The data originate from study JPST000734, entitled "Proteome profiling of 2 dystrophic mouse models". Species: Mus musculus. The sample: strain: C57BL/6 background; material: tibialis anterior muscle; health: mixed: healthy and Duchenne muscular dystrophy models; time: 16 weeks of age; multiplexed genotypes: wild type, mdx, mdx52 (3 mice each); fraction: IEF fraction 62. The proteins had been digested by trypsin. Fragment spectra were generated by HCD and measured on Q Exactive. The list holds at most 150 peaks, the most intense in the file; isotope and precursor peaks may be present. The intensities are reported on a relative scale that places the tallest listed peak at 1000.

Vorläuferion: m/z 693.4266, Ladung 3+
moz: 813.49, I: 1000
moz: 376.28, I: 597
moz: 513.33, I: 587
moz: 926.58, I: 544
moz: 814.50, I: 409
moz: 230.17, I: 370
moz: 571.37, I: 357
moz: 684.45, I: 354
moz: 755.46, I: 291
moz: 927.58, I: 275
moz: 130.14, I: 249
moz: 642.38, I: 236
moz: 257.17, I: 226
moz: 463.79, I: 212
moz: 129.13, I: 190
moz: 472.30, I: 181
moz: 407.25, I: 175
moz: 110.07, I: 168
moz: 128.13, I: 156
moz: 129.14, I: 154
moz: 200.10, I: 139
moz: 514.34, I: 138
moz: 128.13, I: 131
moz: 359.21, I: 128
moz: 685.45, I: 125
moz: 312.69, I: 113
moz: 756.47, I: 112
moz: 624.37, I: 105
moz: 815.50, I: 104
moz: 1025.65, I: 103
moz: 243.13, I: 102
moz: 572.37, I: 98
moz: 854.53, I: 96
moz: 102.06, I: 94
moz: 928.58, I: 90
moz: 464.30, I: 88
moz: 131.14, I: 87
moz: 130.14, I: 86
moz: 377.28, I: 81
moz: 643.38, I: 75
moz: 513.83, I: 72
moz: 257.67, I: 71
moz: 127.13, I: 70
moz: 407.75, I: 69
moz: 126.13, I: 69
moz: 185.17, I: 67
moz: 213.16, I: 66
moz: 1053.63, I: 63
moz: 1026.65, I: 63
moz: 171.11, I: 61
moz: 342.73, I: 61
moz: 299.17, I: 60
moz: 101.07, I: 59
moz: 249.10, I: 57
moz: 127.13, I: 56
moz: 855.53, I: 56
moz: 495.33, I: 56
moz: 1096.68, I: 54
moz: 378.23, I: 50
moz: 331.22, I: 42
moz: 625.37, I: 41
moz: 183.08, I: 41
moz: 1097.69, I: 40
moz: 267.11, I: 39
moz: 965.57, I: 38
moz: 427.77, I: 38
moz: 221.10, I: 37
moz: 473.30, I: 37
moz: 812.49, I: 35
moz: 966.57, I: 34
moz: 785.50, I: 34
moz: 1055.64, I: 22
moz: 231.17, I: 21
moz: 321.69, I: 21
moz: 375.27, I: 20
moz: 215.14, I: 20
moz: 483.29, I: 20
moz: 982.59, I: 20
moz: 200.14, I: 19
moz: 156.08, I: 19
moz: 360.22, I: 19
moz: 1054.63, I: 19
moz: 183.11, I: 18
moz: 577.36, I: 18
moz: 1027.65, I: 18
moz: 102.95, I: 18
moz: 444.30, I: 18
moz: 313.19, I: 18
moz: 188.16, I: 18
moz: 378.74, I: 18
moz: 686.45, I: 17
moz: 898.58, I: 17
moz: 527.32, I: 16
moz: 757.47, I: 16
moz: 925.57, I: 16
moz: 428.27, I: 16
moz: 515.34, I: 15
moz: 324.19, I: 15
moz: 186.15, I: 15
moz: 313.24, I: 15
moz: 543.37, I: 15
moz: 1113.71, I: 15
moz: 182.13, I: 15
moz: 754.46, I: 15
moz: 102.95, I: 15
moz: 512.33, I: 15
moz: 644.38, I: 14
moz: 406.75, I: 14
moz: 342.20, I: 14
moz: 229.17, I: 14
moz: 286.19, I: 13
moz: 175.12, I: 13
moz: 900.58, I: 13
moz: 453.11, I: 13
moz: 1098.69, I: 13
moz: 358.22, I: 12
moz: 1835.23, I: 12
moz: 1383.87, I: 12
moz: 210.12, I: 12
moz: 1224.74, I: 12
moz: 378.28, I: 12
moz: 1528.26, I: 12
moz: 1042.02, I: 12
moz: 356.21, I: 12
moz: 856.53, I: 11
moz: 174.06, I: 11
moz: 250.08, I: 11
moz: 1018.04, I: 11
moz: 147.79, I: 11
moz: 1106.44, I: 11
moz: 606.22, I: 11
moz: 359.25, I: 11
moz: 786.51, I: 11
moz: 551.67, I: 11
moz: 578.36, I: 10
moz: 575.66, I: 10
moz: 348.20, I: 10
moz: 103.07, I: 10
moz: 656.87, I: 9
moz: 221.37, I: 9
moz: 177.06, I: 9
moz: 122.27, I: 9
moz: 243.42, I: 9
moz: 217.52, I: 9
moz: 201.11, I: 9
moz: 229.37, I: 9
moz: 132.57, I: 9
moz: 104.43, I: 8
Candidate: (+229.16)-EIVLELVAQVLEHK(+229.16)
Reliability: 99%
Competing matches: none found
Formula: C90[13C]8H166N20[15N]2O26
Monoisotopic mass: 2077.2553 Da
Cleavages seen: 13 of 13
Protein: Calsequestrin-2 (Casq2, O09161)
Order taken from the database: none
Ion assignments: 101.07 = Q immonium; 102.06 = E immonium; 110.07 = H immonium; 126.13 = reporter ion; 127.13 = reporter ion; 127.13 = reporter ion; 128.13 = reporter ion; 128.13 = reporter ion; 129.13 = reporter ion; 129.14 = reporter ion; 130.14 = reporter ion; 130.14 = reporter ion; 131.14 = reporter ion; 171.11 = internal VA; 185.17 = internal IV-CO; 200.10 = internal AQ; 201.11 = internal AQ iso1; 213.16 = internal IV; 215.14 = internal LE-CO; 230.17 = tag ion; 231.17 = tag ion iso1; 243.13 = internal LE; 249.10 = internal EH-H2O; 257.17 = y2(2+); 257.67 = y2(2+) iso1; 267.11 = internal EH; 299.17 = internal VAQ; 312.69 = y3-H2O(2+); 313.19 = y3-H2O(2+) iso1; 321.69 = y3(2+); 324.19 = internal VLE-H2O; 331.22 = a1; 342.20 = internal VLE; 359.21 = b1; 359.25 = y1-NH3; 360.22 = b1 iso1; 376.28 = y1; 377.28 = y1 iso1; 378.23 = y4(2+); 378.28 = y1 iso2; 378.74 = y4(2+) iso1; 427.77 = y5(2+); 428.27 = y5(2+) iso1; 444.30 = a2; 472.30 = b2; 473.30 = b2 iso1; 483.29 = y6-NH3(2+); 495.33 = y2-H2O; 513.33 = y2; 514.34 = y2 iso1; 515.34 = y2 iso2; 527.32 = y7(2+); 543.37 = a3; 571.37 = b3; 572.37 = b3 iso1; 624.37 = y3-H2O; 625.37 = y3-H2O iso1; 642.38 = y3; 643.38 = y3 iso1; 644.38 = y3 iso2; 684.45 = b4; 685.45 = b4 iso1; 686.45 = b4 iso2; 754.46 = y11(2+); 755.46 = y4; 756.47 = y4 iso1; 757.47 = y4 iso2; 785.50 = a5; 813.49 = b5; 814.50 = b5 iso1; 815.50 = b5 iso2; 854.53 = y5; 855.53 = y5 iso1; 856.53 = y5 iso2; 898.58 = a6; 926.58 = b6; 927.58 = b6 iso1; 928.58 = b6 iso2; 965.57 = y6-NH3; 966.57 = y6-NH3 iso1; 982.59 = y6; 1025.65 = b7; 1026.65 = b7 iso1; 1027.65 = b7 iso2; 1053.63 = y7; 1054.63 = y7 iso1; 1055.64 = y7 iso2; 1096.68 = b8; 1097.69 = b8 iso1; 1098.69 = b8 iso2; 1224.74 = b9